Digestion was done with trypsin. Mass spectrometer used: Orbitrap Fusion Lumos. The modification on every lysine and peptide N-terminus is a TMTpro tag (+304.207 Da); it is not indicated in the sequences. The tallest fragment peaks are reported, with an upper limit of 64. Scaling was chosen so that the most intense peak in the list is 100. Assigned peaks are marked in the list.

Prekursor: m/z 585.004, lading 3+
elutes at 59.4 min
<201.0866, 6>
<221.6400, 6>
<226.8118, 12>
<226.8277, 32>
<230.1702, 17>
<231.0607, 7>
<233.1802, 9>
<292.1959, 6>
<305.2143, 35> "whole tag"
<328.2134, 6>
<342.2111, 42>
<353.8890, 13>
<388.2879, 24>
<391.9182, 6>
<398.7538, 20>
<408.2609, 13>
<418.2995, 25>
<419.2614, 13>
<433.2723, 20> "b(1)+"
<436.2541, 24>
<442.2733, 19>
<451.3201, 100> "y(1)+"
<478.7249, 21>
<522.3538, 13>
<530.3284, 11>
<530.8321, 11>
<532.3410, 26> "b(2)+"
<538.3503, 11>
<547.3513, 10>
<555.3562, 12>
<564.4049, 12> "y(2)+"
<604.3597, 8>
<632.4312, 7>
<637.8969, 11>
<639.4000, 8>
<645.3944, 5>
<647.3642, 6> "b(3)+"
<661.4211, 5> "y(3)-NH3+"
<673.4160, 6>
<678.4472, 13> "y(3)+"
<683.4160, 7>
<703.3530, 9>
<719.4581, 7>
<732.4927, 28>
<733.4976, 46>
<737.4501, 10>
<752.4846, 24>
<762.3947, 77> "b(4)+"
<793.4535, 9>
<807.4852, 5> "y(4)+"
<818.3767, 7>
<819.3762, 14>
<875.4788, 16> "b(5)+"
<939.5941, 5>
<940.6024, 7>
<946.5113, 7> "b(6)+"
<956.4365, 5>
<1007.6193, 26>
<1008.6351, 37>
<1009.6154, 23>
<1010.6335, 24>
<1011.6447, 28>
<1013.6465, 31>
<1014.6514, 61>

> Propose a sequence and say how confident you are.
#1 QVN[Deamidated]DIAENIK | 99%

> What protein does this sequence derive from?
Uncharacterized protein (Bd2211, Q6ML12), residues 55 to 64.

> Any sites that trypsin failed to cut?
No missed sites.